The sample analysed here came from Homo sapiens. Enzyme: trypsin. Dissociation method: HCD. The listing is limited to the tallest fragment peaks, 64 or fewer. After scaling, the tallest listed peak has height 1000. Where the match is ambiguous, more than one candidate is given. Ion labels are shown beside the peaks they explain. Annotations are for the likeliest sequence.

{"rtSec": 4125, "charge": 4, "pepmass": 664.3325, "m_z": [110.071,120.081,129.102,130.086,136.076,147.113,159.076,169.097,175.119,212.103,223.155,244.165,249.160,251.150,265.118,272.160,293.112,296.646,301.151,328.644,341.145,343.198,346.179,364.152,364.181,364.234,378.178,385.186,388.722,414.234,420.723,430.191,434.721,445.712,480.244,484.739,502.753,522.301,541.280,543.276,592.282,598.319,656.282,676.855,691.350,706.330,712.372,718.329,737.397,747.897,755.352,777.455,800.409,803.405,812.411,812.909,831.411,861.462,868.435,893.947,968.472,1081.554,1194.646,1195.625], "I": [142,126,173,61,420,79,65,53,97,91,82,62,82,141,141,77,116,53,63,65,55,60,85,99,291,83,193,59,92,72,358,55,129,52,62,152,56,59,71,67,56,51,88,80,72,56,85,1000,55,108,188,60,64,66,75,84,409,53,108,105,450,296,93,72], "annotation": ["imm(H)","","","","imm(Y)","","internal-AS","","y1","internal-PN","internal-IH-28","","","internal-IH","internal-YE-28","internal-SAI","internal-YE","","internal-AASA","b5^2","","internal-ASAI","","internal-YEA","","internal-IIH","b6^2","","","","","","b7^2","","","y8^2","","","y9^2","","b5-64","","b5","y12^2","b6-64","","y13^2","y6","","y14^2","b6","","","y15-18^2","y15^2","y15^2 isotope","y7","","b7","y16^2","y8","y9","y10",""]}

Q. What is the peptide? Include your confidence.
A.
1. NKHEM[Oxidation]VIYEAASAIIHLPNC[Carbamidomethyl]TAR, high, 99%

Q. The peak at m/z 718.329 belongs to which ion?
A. The annotation at m/z 718.329 is y6, which stands for the last 6 residues (PNCTAR), charge 1+.

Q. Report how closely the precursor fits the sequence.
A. Calculation gives m/z 664.3349, hence an error of -3.6 ppm.